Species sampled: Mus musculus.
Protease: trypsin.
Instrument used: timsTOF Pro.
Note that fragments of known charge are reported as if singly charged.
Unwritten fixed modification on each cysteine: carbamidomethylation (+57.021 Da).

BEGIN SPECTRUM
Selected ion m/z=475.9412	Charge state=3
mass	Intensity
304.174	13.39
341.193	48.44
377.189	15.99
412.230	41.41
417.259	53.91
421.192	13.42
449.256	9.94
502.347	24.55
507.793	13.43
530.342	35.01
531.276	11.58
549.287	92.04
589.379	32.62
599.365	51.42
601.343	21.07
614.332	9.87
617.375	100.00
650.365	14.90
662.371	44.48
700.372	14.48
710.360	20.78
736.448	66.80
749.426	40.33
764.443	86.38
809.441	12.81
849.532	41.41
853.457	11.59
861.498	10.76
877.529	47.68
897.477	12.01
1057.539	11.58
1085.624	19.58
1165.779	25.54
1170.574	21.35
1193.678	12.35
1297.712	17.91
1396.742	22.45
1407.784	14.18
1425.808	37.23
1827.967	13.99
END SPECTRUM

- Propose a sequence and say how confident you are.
  RFILSFLHAHGK
Chance of being right: 99%

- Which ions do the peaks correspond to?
  304.174 is b2 | 341.193 is y3 | 412.230 is y4 | 417.259 is b3 | 502.347 is a4 | 507.793 is b8(2+) | 530.342 is b4 | 549.287 is y5 | 589.379 is a5 | 599.365 is b5-H2O | 617.375 is b5 | 662.371 is y6 | 736.448 is a6 | 764.443 is b6 | 809.441 is y7 | 849.532 is a7 | 877.529 is b7 | 1085.624 is b9 | 1425.808 is p

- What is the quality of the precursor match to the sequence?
  Theoretical m/z = 475.9420, thus error = -1.6 ppm.

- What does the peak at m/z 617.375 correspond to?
  m/z 617.375 is b5: the first 5 residues (RFILS), charge 1+.

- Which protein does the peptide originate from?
  Telomerase-binding protein EST1A (Smg6, P61406), residues 890 to 901.